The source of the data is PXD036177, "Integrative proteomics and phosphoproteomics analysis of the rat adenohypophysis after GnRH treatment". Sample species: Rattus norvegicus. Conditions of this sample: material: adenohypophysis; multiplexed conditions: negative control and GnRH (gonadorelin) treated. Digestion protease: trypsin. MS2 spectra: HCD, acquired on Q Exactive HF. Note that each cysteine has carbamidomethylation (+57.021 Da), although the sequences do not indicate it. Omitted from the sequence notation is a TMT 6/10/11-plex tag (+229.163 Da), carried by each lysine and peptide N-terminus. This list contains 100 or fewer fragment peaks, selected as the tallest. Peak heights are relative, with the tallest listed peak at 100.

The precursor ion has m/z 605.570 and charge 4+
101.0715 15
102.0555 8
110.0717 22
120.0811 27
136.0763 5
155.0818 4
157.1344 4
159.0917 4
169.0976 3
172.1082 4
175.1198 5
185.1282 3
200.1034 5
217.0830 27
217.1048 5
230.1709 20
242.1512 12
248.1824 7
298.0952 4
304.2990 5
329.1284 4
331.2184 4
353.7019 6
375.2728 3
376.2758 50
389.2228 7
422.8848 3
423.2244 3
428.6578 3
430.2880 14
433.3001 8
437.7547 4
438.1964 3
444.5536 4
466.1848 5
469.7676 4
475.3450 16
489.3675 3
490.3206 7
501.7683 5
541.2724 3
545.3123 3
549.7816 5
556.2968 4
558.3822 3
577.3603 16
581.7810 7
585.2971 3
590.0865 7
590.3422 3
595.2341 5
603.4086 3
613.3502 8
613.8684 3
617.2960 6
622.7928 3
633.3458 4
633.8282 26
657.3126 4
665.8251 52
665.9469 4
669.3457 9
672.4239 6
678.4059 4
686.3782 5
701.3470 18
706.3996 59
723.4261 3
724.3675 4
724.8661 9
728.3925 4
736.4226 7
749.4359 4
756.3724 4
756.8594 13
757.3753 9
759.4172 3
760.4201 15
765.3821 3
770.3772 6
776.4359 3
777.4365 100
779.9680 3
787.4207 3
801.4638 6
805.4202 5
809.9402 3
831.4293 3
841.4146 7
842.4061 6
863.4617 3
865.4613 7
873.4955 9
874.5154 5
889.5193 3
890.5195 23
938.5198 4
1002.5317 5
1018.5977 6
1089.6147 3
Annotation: 101.0715 imm Q, 102.0555 imm E, 110.0717 imm H, 120.0811 imm F, 157.1344 internal-AL-CO, 169.0976 internal-AP, 172.1082 internal-QA-CO, 185.1282 internal-AL, 200.1034 internal-QA, 230.1709 tag ion, 242.1512 internal-LQ, 298.0952 internal-CH, 329.1284 internal-PAC, 331.2184 b1, 376.2758 y1, 430.2880 b2, 466.1848 internal-PACH, 469.7676 y6-CH4SO^2+, 475.3450 y2, 501.7683 y6^2+, 549.7816 y7-CH4SO^2+, 558.3822 y3-CH4SO, 577.3603 b3, 581.7810 y7^2+, 585.2971 y8-CH4SO^2+, 595.2341 internal-PACHE, 617.2960 y8^2+, 633.8282 y9-CH4SO^2+, 657.3126 y9-NH3^2+, 665.8251 y9^2+, 669.3457 y10-CH4SO^2+, 672.4239 y4-CH4SO, 678.4059 a4, 701.3470 y10^2+, 706.3996 b4, 736.4226 y4, 749.4359 a5, 756.3724 y11-H2O^2+, 756.8594 y11-NH3^2+, 759.4172 b5-H2O, 765.3821 y11^2+, 777.4365 b5, 801.4638 y5-CH4SO, 865.4613 y5, 890.5195 b6, 1002.5317 y6, 1089.6147 b8
Best match: TVFEALQAPACHENM[Oxidation]VK (confidence 99%)
Explained intensity: 69% | Cleavages seen: 15 of 16 | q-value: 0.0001 | Organism: Rattus norvegicus | Neutral mass: 2418.251 Da